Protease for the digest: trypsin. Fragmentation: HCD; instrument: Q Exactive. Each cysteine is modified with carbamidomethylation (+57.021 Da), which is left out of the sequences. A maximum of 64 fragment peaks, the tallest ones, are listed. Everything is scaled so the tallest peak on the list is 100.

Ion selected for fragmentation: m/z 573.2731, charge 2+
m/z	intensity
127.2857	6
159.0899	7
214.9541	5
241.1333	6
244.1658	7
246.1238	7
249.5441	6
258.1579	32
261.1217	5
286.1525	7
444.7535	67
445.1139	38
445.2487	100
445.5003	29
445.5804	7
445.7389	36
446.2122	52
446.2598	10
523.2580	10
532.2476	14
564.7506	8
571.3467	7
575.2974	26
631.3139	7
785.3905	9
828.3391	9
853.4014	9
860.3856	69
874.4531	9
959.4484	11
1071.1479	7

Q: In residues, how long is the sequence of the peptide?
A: It contains 9 residues.

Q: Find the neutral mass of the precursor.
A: Subtract 1.00728 from the m/z and multiply the result by 2: 1144.532 Da.

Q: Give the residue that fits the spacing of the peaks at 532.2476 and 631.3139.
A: Gap 99.0663: valine (V), residue mass 99.0684.

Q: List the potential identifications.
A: WVDNVQCPK
P(correct): 99%

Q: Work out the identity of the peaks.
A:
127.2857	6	?
159.0899	7	immonium W
214.9541	5	?
241.1333	6	?
244.1658	7	y2
246.1238	7	?
249.5441	6	?
258.1579	32	a2
261.1217	5	?
286.1525	7	b2
444.7535	67	?
445.1139	38	?
445.2487	100	?
445.5003	29	?
445.5804	7	?
445.7389	36	?
446.2122	52	?
446.2598	10	?
523.2580	10	?
532.2476	14	y4
564.7506	8	parent-NH3²⁺
571.3467	7	?
575.2974	26	?
631.3139	7	y5
785.3905	9	?
828.3391	9	?
853.4014	9	?
860.3856	69	y7
874.4531	9	?
959.4484	11	y8
1071.1479	7	?

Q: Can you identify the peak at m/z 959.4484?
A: m/z 959.4484: y8, the last 8 residues (VDNVQCPK), charge 1+.

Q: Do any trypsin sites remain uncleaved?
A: The peptide contains none.

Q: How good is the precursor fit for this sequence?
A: That is an error of -1.6 ppm, since the calculated m/z is 573.2740.